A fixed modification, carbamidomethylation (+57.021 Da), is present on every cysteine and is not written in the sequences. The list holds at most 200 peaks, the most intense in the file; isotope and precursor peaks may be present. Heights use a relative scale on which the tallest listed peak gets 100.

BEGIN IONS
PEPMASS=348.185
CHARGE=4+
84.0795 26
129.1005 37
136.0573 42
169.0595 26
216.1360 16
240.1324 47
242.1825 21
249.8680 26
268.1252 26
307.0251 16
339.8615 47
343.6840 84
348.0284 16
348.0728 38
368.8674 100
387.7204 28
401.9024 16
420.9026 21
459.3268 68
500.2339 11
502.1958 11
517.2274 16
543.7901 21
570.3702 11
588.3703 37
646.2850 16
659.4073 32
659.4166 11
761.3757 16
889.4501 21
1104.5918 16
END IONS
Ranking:
  EGVSKDDAEALKK [0.99]
Modifications: none | Formula: C58H100N16O23 | Theoretical neutral mass: 1388.7147 Da | Cleavages seen: 8 of 12 | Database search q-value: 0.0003 | Protein match: Large ribosomal subunit protein bL12 (rplL, P0A7K4) | Residues: 97-109 | Protein's organism: Escherichia coli | Neutral mass: 1388.711 Da | Residues whose order the peaks leave open: G2-V3, A10-K13
Annotation: 459.3268: y4+, 588.3703: y5+, 659.4073: y6+, 387.7204: y7++, 889.4501: y8+, 339.8615: y9+++, 1104.5918: y10+, 368.8674: y10+++, 420.9026: y12+++, 129.1005: y1-H2O+, 543.7901: y10-H2O++, 169.0595: b2-H2O+, 268.1252: b3-H2O+, 343.6840: prec-H2O++++, 216.1360: int(SK), 84.0795: immonium K-NH3

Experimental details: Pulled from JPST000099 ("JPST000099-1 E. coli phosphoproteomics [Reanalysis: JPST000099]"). The origin of the sample is Escherichia coli. Recorded for this sample: extract: phosphopeptide enrichment. Proteins were cut into peptides with trypsin. The spectra were recorded on TripleTOF 5600.